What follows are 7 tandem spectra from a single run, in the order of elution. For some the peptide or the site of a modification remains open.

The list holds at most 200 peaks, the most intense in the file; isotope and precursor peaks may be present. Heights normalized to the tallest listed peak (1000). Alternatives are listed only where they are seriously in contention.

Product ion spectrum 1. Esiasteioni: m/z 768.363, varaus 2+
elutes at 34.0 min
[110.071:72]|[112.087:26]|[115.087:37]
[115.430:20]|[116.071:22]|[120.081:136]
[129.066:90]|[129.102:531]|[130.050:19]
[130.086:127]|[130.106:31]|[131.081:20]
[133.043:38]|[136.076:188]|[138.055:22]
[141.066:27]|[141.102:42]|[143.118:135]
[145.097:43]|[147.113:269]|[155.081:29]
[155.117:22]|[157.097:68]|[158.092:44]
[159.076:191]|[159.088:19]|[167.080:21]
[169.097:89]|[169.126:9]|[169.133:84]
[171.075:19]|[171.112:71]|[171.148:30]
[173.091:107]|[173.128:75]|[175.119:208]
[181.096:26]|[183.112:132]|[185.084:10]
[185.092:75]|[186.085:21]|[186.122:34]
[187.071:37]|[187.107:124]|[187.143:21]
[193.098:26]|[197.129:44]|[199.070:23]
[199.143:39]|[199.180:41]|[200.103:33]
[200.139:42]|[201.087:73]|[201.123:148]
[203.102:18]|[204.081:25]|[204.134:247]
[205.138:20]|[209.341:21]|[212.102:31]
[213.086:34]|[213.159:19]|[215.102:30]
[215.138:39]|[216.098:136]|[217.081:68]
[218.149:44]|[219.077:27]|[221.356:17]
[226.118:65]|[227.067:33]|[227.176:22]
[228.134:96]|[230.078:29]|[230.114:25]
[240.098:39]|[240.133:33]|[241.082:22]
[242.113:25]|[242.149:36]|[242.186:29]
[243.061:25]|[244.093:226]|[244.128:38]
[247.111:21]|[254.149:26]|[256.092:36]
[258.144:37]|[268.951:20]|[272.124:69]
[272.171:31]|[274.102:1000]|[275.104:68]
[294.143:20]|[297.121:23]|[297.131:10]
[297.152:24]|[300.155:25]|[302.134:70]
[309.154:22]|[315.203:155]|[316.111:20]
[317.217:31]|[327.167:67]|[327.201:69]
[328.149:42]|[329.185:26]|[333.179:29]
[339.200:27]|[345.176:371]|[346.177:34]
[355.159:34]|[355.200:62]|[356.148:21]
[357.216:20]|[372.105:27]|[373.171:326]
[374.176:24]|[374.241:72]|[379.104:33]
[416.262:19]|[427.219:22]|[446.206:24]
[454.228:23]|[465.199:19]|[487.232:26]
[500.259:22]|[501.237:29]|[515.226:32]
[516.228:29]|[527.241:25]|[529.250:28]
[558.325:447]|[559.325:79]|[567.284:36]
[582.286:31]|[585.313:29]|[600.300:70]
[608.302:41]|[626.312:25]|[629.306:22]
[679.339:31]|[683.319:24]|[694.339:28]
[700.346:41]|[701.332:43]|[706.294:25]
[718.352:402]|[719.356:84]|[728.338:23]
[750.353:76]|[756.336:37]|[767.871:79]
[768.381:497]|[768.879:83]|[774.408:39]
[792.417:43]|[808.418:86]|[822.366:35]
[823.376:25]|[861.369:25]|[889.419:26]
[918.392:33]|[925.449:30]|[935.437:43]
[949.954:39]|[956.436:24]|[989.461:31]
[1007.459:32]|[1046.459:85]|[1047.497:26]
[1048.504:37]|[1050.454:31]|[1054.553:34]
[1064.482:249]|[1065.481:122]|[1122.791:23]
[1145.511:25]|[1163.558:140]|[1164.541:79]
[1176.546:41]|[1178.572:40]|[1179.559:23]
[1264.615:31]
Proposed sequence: unidentified

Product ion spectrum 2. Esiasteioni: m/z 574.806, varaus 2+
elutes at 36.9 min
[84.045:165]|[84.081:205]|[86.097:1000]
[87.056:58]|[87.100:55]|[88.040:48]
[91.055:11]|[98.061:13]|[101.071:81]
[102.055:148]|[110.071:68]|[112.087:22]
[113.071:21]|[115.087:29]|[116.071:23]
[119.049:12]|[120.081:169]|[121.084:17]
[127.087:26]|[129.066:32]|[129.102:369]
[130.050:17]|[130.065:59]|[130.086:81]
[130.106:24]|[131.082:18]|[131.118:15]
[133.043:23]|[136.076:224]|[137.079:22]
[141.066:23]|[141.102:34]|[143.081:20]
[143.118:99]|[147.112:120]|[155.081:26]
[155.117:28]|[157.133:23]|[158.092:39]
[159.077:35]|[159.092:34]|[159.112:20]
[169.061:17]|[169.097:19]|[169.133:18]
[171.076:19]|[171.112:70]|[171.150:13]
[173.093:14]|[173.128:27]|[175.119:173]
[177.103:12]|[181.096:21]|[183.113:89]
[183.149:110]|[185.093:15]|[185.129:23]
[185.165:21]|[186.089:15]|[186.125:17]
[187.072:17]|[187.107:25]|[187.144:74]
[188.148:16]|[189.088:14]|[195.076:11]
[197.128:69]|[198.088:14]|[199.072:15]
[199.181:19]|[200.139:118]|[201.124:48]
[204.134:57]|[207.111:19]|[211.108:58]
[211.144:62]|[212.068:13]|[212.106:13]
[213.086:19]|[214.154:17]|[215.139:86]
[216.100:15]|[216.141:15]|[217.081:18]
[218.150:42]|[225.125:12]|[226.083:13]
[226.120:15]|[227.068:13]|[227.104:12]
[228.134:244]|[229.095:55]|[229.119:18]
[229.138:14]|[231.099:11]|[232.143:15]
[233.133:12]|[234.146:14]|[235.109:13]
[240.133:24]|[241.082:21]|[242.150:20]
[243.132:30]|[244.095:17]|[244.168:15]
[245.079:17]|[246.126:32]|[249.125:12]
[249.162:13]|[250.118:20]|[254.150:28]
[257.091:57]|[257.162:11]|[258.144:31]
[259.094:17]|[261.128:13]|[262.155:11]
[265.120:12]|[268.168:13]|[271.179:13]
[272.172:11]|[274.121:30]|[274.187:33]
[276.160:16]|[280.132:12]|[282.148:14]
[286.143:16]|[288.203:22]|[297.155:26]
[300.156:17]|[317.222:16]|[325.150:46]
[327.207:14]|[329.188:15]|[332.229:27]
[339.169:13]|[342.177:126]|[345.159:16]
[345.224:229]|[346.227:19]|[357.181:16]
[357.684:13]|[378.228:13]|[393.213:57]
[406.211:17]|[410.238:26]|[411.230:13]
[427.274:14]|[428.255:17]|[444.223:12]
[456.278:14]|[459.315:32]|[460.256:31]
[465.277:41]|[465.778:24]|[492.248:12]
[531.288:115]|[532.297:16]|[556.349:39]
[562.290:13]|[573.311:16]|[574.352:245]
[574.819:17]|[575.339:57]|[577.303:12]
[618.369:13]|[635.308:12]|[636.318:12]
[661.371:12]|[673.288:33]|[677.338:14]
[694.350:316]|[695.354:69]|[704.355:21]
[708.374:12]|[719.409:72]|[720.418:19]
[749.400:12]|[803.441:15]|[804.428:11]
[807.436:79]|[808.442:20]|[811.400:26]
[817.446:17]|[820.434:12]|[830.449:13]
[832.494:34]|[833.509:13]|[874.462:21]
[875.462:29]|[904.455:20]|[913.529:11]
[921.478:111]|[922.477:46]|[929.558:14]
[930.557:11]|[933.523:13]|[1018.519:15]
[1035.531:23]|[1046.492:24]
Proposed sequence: unassigned

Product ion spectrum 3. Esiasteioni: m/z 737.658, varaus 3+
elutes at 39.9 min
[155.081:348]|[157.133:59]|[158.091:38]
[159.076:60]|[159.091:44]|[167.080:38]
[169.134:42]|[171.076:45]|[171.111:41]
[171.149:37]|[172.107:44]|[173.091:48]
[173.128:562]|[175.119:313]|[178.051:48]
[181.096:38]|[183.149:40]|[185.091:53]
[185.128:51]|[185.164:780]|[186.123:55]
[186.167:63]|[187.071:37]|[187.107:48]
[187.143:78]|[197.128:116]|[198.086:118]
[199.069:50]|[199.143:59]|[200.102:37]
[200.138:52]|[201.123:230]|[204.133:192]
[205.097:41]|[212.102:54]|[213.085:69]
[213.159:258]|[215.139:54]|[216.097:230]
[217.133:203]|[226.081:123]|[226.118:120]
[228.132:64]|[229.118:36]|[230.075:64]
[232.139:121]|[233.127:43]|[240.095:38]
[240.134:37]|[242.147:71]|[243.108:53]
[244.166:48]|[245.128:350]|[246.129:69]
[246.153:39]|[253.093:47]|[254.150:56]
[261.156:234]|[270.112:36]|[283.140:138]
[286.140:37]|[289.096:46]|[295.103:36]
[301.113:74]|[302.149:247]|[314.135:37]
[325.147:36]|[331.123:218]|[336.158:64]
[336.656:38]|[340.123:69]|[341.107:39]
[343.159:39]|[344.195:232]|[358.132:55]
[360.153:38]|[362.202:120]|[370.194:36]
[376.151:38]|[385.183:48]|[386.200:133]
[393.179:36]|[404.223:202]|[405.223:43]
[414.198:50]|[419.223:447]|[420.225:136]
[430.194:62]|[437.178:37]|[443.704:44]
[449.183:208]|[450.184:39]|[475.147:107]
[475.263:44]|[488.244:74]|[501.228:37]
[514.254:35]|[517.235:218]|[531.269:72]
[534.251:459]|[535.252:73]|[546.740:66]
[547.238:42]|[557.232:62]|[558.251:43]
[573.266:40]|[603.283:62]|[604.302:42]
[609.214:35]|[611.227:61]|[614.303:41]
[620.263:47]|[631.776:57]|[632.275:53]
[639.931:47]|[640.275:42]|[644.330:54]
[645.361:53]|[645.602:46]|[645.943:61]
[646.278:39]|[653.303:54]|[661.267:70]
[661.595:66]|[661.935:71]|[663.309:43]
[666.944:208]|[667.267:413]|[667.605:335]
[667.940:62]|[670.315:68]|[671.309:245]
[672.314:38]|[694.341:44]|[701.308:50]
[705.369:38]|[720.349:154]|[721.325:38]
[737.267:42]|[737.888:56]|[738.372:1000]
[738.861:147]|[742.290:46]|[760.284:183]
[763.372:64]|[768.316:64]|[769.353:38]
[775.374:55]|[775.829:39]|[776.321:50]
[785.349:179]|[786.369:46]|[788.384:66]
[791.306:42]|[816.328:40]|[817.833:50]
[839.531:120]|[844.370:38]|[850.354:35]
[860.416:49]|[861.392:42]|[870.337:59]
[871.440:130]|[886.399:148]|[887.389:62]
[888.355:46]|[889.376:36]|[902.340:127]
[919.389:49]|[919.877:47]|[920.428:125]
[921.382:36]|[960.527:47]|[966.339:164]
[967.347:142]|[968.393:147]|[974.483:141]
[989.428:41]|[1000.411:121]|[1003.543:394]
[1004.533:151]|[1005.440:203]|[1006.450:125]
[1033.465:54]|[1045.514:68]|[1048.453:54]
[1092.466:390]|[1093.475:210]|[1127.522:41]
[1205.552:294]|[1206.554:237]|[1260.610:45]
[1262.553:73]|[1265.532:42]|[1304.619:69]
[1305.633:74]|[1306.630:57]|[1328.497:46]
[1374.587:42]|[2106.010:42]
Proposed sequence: unidentified

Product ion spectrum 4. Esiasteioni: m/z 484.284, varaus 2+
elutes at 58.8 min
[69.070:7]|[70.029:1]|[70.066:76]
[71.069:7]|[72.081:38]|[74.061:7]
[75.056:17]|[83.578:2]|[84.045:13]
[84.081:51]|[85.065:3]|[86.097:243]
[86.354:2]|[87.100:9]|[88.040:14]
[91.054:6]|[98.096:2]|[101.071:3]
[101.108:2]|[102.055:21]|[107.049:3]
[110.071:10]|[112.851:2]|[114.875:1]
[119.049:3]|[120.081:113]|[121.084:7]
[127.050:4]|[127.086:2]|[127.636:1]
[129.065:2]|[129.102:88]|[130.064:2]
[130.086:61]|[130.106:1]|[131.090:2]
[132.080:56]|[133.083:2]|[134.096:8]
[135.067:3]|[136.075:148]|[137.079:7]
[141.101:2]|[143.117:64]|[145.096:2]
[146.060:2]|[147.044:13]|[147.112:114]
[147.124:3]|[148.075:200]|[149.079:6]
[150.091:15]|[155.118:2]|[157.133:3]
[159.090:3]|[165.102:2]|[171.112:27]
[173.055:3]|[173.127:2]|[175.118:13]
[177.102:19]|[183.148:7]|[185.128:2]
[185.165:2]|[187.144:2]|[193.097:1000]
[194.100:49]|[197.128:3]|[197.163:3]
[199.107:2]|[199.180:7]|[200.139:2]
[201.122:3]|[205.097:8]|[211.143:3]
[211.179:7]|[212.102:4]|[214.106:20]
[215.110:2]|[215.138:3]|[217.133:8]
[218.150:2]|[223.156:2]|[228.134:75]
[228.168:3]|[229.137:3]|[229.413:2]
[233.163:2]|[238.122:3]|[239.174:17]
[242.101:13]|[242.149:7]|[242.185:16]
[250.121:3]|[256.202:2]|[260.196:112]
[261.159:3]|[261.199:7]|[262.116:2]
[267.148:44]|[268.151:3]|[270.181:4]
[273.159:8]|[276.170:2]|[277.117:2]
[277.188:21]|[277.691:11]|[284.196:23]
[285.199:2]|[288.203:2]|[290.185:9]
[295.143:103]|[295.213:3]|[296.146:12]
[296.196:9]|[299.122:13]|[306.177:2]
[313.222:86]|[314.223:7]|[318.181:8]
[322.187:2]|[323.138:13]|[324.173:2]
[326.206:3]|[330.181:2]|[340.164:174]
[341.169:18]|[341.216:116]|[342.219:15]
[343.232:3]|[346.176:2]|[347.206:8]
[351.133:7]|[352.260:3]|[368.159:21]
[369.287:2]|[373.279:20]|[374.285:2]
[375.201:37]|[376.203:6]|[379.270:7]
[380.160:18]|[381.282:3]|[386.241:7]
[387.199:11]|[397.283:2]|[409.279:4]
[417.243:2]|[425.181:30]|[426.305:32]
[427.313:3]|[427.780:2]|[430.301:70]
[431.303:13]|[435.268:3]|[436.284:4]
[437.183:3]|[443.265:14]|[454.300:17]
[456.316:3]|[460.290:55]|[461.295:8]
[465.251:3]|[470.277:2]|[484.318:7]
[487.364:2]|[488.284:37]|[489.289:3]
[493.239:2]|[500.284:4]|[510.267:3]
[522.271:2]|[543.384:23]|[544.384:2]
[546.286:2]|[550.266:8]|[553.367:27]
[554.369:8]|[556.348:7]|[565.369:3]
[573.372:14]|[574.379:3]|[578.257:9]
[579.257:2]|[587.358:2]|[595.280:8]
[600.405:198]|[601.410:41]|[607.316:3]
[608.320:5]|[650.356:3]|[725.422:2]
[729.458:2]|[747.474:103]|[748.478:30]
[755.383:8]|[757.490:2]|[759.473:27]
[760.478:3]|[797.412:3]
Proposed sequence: no reliable match

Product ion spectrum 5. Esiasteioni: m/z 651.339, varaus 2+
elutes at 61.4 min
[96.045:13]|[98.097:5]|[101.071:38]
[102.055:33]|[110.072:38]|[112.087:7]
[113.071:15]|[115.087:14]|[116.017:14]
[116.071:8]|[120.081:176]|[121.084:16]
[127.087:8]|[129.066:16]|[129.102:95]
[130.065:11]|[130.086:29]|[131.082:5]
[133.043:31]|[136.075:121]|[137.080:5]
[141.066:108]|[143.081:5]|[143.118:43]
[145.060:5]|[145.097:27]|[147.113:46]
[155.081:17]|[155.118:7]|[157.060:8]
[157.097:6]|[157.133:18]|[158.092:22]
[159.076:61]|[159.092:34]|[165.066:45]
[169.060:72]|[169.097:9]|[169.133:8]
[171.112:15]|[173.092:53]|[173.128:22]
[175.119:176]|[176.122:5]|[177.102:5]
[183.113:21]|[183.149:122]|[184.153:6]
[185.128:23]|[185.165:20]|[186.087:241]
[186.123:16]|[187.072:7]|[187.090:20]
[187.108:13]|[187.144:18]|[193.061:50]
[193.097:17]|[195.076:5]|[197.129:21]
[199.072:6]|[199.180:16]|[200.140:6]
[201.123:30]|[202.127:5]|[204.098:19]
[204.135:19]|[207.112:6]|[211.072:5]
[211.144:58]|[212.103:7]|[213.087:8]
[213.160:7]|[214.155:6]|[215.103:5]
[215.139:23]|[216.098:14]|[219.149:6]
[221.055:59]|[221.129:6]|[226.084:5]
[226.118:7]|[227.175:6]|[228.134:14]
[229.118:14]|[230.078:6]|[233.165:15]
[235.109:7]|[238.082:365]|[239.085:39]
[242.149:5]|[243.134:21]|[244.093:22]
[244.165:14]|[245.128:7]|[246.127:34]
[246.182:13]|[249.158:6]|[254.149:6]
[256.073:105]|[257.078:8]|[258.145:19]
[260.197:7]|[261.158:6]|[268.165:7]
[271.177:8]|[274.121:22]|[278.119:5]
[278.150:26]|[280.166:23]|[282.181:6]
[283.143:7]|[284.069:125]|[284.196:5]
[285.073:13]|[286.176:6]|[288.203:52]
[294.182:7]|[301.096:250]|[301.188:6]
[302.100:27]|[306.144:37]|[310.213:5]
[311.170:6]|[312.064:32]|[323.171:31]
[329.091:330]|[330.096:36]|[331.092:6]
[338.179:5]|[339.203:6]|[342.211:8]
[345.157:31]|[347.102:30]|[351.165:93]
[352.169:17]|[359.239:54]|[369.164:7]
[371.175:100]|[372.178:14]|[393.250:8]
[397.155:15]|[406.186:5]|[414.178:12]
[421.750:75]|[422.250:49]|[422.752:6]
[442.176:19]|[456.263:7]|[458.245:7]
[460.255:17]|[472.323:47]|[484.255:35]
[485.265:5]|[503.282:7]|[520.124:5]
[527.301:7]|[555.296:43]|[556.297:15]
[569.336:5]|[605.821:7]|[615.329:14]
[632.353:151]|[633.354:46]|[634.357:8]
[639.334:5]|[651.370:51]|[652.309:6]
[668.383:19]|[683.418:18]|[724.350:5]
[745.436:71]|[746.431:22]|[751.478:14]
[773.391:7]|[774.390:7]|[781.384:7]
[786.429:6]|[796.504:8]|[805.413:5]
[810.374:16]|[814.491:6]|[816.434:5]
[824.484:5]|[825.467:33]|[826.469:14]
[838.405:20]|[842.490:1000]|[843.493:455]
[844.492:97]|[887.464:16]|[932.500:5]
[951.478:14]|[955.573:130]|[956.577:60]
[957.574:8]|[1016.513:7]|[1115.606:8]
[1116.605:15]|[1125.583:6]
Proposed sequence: none found

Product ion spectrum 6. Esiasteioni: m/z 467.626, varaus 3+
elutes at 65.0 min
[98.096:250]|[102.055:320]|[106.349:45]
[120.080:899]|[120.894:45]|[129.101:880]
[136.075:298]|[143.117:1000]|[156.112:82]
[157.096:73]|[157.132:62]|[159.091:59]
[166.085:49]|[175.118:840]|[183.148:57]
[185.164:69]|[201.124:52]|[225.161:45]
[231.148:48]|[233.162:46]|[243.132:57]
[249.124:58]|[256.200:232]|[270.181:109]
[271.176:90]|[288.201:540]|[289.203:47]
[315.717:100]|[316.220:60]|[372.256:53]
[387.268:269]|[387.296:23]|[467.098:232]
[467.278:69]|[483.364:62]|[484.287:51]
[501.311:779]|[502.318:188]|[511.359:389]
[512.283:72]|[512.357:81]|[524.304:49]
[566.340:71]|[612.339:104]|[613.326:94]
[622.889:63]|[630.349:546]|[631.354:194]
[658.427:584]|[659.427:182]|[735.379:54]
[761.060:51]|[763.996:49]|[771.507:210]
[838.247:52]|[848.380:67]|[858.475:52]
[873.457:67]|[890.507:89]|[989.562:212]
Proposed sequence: unidentified

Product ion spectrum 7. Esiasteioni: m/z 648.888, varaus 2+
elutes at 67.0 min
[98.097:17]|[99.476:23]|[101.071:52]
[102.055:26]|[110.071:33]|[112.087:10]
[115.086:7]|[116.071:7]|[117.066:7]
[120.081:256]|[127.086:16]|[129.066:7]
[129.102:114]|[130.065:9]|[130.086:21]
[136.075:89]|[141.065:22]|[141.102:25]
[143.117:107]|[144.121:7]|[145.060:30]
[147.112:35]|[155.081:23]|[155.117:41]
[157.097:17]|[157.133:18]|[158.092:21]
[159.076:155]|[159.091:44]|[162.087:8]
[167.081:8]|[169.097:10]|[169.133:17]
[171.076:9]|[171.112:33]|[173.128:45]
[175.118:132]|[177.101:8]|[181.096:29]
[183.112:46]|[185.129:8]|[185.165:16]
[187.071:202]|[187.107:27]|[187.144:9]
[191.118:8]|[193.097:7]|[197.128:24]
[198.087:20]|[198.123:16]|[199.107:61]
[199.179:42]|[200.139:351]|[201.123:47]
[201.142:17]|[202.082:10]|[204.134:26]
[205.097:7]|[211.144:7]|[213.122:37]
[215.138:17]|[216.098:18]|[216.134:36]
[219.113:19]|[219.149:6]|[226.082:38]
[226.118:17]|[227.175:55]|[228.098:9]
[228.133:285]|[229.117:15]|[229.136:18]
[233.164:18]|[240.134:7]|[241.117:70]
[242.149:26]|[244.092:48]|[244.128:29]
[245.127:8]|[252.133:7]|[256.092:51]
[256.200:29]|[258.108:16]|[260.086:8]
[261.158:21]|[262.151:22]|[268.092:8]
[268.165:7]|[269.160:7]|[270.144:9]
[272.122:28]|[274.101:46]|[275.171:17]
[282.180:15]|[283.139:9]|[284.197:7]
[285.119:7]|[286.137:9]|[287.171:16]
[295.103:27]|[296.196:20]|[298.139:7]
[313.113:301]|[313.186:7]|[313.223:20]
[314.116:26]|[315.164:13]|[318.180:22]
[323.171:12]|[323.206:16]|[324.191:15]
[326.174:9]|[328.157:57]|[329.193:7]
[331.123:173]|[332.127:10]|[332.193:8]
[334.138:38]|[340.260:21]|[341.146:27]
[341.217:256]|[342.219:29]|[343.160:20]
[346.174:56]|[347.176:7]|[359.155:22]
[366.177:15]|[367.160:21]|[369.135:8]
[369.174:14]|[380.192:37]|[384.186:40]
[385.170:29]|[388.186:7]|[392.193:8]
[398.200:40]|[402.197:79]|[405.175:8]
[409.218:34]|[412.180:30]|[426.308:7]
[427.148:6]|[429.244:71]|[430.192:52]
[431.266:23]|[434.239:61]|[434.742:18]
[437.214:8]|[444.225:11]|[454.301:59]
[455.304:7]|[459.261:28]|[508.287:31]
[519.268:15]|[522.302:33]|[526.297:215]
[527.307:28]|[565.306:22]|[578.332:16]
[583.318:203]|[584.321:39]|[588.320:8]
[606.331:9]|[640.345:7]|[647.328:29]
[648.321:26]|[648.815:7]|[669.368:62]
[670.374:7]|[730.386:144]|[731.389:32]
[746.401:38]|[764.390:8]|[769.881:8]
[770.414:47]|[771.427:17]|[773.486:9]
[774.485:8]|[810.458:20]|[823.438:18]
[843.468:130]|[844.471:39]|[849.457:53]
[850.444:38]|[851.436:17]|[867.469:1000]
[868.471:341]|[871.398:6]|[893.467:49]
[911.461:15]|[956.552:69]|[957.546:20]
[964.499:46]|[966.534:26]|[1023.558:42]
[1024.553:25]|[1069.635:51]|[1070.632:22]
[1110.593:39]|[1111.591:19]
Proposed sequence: unidentified
A peptide near this m/z would explain some peaks: DASGVPTFLFSR/2 at m/z 648.83, with 175.118 (y1) | 187.071 (b2) | 262.151 (y2) | 274.101 (b3) | 331.123 (b4) | 409.218 (y3) | 430.192 (b5) | 522.302 (y4) | 669.368 (y5) | 867.469 (y7) | 966.534 (y8) | 1023.558 (y9) | 1110.593 (y10)

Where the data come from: Origin (species): Phaeodactylum tricornutum. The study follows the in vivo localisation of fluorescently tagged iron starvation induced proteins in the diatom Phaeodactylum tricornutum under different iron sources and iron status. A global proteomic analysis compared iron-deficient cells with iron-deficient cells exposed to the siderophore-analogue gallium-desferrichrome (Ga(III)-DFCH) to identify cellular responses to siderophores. The sample: material: cells. The proteins underwent trypsin digestion. Acquisition was done on Q Exactive Plus.